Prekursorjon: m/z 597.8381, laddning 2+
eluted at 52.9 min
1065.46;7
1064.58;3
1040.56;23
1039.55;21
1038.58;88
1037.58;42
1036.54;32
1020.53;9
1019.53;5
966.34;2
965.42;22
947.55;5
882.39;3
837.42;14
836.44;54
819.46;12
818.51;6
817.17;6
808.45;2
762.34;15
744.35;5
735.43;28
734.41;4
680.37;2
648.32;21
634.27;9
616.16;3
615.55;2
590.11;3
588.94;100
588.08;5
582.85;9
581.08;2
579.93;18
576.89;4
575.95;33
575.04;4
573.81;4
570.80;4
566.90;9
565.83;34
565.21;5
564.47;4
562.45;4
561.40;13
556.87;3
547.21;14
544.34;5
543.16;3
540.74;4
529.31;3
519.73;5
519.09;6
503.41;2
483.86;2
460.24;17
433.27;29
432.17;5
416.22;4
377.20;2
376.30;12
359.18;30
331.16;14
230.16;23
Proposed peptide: (tmt)-ETSSQGK(tmt) (firm, 99%)
Modified residues: a TMT 6/10/11-plex tag on the N-terminus and a TMT 6/10/11-plex tag on K7; Error: -3.4 ppm; Intensity explained: 47%; Bonds covered: 6 of 6; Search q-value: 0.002; Measured neutral mass: 1193.662 Da; Residues the ladder does not order: none
Interpreted peaks:
376.30 y1+
433.27 y2+
561.40 y3+
648.32 y4+
735.43 y5+
836.44 y6+
359.18 b1+
460.24 b2+
547.21 b3+
634.27 b4+
762.34 b5+
416.22 y2-NH3+
544.34 y3-NH3+
818.51 y6-H2O+
529.31 b3-H2O+
744.35 b5-H2O+
331.16 a1+
432.17 a2+
734.41 a5+
819.46 b6+ or y6-NH3+
588.94 p-H2O++
377.20 y1+ iso1
562.45 y3+ iso1
837.42 y6+ iso1

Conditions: Taxonomy: Rattus norvegicus. Sample conditions: strain: Han Wistar (RjHan:WI); time: 12 weeks on diet; diet: CDAA and CSAA animals mixed in one TMT plex. Proteins were proteolysed with trypsin. Spectra were acquired by CID fragmentation; the instrument was Orbitrap Fusion Lumos. Expect fragment mass errors of up to 0.5 m/z.